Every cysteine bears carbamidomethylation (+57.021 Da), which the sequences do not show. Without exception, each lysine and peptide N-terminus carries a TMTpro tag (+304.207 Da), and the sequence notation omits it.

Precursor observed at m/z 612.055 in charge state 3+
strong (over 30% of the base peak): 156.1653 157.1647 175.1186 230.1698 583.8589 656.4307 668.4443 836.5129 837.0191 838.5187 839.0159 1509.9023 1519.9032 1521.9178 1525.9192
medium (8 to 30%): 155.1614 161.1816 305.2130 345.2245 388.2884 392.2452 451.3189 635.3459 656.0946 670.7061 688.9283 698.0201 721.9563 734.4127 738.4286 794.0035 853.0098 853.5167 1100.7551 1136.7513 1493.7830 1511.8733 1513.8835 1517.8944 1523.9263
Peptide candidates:
  SGWVKPIIIGR: 0.99
Mods: only the fixed ones
Bond coverage: 7 of 10
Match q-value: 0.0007
From protein: Isocitrate dehydrogenase [NADP] cytoplasmic (IDH1, O75874)
Protein positions: 122-132
Neutral mass: 1833.143 Da
Termini: one end was not made by the enzyme
Order not fixed by the main ion series: G2-W3, P6-I7, I9-G10
Annotation: 583.8589 -> b5(2+), 668.4443 -> y6, 175.1186 -> y1, 635.3459 -> b3, 688.9283 -> b7(2+), 734.4127 -> b4, 392.2452 -> b1, 721.9563 -> y10(2+), 305.2130 -> tag ion, 345.2245 -> y3

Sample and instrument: Sample source (organism): Homo sapiens. Sample details: run type: fraction series; material: spinal cord tissue; extract: high-pH reversed-phase peptide fraction; fraction: 49. Enzyme: trypsin. Note that the data were acquired on Orbitrap Astral with HCD fragmentation.